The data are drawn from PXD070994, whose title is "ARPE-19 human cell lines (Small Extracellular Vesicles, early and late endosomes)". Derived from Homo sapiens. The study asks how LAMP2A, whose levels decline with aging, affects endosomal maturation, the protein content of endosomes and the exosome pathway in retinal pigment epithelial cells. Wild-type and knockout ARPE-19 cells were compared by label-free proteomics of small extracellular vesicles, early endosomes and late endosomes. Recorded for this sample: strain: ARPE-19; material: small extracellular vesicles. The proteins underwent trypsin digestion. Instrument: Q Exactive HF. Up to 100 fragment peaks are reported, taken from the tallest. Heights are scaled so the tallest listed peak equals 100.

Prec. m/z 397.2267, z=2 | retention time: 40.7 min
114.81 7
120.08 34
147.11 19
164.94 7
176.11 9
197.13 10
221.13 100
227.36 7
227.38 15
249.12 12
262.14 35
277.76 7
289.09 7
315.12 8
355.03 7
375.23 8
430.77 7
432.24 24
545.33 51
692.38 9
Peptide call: TFLGLDK 50% / TFIGLDK 50%
Measured neutral mass: 792.439 Da
Peak annotations for the leading candidate: {"y(1)+": 147.11, "y(2)+": 262.14, "y(3)+": 375.23, "y(4)+": 432.24, "y(5)+": 545.33, "b(2)+": 249.12, "a(2)+": 221.13, "F immonium": 120.08}